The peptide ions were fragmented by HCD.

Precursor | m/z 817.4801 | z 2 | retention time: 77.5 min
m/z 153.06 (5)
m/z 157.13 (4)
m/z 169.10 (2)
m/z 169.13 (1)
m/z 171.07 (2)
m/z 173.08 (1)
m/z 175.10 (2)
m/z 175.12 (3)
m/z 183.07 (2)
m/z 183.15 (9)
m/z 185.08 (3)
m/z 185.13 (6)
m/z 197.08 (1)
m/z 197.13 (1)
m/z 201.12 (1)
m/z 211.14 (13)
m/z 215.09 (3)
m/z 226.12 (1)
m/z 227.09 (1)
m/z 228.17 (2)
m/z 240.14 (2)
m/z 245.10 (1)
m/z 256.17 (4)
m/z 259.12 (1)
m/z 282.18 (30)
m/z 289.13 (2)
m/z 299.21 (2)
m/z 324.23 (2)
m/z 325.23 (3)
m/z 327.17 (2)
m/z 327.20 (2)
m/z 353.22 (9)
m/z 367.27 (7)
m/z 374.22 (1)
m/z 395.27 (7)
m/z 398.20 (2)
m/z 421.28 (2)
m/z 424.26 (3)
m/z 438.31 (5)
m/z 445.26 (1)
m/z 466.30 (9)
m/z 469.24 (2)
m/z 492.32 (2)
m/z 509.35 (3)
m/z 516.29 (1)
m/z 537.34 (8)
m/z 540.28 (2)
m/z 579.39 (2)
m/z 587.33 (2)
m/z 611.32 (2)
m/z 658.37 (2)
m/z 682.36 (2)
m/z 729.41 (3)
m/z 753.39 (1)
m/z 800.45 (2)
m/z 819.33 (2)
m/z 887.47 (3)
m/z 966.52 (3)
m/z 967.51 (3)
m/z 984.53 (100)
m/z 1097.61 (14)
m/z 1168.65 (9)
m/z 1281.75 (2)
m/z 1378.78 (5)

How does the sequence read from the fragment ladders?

At charge 2+, a precursor m/z of 817.4801 gives a neutral mass of 1632.946 Da.

y series, read from the C-terminus, beginning at water plus a proton (19.018):
y1 175.12: +156.10 = R
y 374.22: +199.10 = tentatively A + Q, order unknown
y 445.26: +71.04 = A
y 516.29: +71.03 = A
y 587.33: +71.04 = A
y 658.37: +71.04 = A
y 729.41: +71.04 = A
y 800.45: +71.04 = A
y 887.47: +87.02 = S
y 984.53: +97.06 = P
y 1097.61: +113.08 = L/I
y 1168.65: +71.04 = A
y 1378.78: +210.13 = tentatively L/I + P, order unknown
From the final y ion to the full peptide (MH+): 255.17 = tentatively R + V, order unknown

b series read N-terminus first; origin at a proton (1.007):
b2 185.13: +184.12 = tentatively A + L/I, order unknown
b3 256.17: +71.04 = A
b4 353.22: +97.05 = P
b5 466.30: +113.08 = L/I
b6 537.34: +71.04 = A

Reading, N- to C-terminus: [gap 184.12]APLALPSAAAAAA[gap 199.10]R (unresolved stretches are given as masses). Leu and Ile weigh the same, so both are written L.

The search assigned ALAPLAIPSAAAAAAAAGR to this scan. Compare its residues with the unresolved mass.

AL accounts for the 184.12 gap (calc. 184.121).
AAG accounts for the 199.10 gap (calc. 199.096).
Peptide mass: 1632.931 Da (calculated).

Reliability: 99%
Annotated peaks: 157.13 (a2), 169.10 (internal-AP), 175.12 (y1), 183.15 (internal-PL-CO), 185.13 (b2), 211.14 (internal-PL), 228.17 (a3), 256.17 (b3), 282.18 (internal-LAP), 325.23 (a4), 327.17 (internal-PSAA), 353.22 (b4), 374.22 (y4), 395.27 (internal-LAPL), 398.20 (internal-PSAAA), 438.31 (a5), 445.26 (y5), 466.30 (b5), 469.24 (internal-PSAAAA), 492.32 (internal-PLAIP), 509.35 (a6), 516.29 (y6), 537.34 (b6), 587.33 (y7), 658.37 (y8), 729.41 (y9), 800.45 (y10), 887.47 (y11), 966.52 (y12-H2O), 984.53 (y12), 1097.61 (y13), 1168.65 (y14), 1378.78 (y16)